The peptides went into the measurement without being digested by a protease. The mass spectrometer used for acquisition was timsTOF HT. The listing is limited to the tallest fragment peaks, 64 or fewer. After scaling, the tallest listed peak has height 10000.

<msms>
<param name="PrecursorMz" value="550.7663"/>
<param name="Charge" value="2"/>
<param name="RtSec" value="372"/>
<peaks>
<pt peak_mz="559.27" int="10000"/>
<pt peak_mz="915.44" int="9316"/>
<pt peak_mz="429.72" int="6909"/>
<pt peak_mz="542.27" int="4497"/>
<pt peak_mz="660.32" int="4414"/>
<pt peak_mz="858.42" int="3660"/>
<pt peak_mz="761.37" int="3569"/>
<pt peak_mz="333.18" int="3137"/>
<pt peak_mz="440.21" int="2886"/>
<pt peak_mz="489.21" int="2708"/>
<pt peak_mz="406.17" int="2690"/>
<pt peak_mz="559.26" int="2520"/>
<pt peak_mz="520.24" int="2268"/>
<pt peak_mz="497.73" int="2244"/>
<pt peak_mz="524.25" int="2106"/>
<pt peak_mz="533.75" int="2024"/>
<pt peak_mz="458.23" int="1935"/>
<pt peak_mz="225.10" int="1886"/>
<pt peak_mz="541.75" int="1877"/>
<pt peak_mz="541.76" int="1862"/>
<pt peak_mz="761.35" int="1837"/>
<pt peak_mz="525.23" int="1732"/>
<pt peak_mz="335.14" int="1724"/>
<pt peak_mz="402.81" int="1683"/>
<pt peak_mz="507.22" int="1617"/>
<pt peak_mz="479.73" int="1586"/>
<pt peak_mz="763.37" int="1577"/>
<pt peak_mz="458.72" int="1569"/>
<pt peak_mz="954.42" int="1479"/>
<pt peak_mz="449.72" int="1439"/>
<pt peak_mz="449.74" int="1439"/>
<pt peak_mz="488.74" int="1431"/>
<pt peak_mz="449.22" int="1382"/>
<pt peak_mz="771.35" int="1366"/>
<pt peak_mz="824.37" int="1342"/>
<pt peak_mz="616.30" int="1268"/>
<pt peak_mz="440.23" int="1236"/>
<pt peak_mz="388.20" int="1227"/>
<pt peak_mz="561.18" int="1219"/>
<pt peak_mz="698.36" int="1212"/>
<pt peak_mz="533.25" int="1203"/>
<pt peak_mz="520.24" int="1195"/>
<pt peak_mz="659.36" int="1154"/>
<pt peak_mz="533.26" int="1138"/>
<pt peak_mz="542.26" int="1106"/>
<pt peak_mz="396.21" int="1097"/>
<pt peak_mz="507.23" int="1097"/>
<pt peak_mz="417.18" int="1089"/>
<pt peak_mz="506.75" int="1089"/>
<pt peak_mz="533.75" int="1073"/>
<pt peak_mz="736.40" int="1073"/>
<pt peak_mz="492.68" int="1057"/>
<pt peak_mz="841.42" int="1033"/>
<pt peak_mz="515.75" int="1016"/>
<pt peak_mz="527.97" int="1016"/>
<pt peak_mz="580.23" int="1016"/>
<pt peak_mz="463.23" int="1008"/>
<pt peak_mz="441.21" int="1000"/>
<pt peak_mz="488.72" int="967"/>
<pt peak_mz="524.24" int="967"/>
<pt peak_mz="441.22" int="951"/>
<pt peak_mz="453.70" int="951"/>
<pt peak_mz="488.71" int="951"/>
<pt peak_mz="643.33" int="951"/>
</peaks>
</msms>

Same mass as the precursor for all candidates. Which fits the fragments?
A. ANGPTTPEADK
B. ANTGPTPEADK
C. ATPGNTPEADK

A, i.e. ANGPTTPEADK.

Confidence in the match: secure, 99%
Matched peaks:
m/z 559.27: y5
m/z 915.44: y9
m/z 429.72: y8++
m/z 660.32: y6
m/z 858.42: y8
m/z 761.37: y7
m/z 333.18: y3
m/z 524.25: b6-H2O
m/z 458.23: y9++
m/z 225.10: b3-H2O
m/z 541.76: precursor-H2O++
m/z 525.23: b6-NH3
m/z 954.42: b10
m/z 449.72: y9-H2O++ isotope
m/z 449.22: y9-H2O++
m/z 542.26: b6
m/z 441.21: b5